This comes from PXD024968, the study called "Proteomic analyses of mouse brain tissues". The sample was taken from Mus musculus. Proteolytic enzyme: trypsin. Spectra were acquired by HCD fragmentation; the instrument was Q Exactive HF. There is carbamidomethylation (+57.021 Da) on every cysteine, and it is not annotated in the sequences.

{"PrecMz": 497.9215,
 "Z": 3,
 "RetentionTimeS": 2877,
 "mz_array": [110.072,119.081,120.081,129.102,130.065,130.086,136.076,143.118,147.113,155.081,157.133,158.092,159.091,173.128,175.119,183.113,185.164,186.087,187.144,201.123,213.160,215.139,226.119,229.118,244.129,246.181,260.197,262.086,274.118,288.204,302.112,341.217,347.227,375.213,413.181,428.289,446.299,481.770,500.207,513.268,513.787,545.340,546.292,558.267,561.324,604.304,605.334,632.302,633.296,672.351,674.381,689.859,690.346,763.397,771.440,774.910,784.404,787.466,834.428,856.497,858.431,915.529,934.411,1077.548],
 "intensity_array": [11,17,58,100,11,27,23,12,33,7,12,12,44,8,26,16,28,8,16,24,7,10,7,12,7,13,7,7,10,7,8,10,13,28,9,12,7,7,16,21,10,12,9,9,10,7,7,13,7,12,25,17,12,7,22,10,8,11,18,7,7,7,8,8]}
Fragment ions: [(147.113, "y_1 +K"), (246.181, "y_2 +V"), (347.227, "y_3 +T"), (446.299, "y_4 +V"), (561.324, "y_5 +D"), (763.397, "y_6 +W[Oxidation]"), (834.428, "y_7 +A"), (481.770, "y_8++ +K"), (1077.548, "y_9 +D"), (229.118, "b_2 +LD"), (129.102, "y_1-H2O"), (130.086, "y_1-NH3"), (428.289, "y_4-H2O"), (215.139, "y_4-NH3++"), (201.123, "a_2"), (159.091, "immonium W")]
Interpretation: LDWDKAW[Oxidation]DVTVK
Confidence in the match: probable
Mods: oxidation on W7 | Theoretical neutral mass: 1490.7405 Da | Error: +1.4 ppm | Share of listed intensity explained: 35% | Backbone bonds with an ion: 10 of 11 | Protein: Glycogen phosphorylase, muscle form (Pygm, Q9WUB3)